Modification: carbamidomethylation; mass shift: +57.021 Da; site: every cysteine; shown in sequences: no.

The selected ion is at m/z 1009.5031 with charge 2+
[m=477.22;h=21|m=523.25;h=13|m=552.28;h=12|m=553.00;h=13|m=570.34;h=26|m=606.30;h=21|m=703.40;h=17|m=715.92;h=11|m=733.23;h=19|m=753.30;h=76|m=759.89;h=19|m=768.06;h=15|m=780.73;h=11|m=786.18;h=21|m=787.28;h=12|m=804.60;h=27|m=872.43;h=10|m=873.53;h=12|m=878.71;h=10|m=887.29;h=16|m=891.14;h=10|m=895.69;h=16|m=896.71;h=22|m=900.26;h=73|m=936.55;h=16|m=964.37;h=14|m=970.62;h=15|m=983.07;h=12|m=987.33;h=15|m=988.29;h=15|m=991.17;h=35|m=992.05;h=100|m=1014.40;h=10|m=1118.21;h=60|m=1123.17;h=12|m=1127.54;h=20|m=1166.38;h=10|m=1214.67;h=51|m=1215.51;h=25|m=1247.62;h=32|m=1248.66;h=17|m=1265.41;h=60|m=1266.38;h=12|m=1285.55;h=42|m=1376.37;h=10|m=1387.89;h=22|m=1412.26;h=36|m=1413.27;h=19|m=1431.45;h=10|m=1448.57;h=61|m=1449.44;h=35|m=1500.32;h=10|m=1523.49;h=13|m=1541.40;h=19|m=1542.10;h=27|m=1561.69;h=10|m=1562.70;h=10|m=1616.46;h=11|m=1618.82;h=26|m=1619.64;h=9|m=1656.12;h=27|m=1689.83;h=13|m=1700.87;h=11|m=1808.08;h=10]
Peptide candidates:
* NLTAGIYASNLFFENSTR	near certain
PTMs: none
Share of listed intensity explained: 48%
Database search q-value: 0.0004
From protein: Aspartate carbamoyltransferase (pyrB, A0A2T5IL26)
Precursor neutral mass: 2016.992 Da
Ions assigned: 477.22 -> y(4), 552.28 -> b(6)-H2O, 570.34 -> b(6), 606.30 -> y(5), 733.23 -> b(7), 753.30 -> y(6), 804.60 -> b(8), 873.53 -> b(9)-H2O, 900.26 -> y(7), 987.33 -> b(10)-H2O, 1127.54 -> y(9), 1214.67 -> y(10), 1215.51 -> y(10) iso1, 1247.62 -> b(12)-H2O, 1265.41 -> b(12), 1266.38 -> b(12) iso1, 1285.55 -> y(11), 1448.57 -> y(12), 1449.44 -> y(12) iso1, 1561.69 -> y(13), 1562.70 -> y(13) iso1, 1618.82 -> y(14), 1619.64 -> y(14) iso1, 1689.83 -> y(15)

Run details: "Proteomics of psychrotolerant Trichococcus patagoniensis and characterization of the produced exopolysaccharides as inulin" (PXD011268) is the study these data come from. The biological source of the sample is Trichococcus patagoniensis. Sample conditions: strain: DSM 18806T; material: cells; treatment: growth at 30 °C; extract: French press lysate, in-gel tryptic digest; fraction: gel slice c. Proteins were proteolysed with trypsin. Measured on LTQ Orbitrap (CID). Fragments were measured at unit resolution, so match them within 0.5 m/z.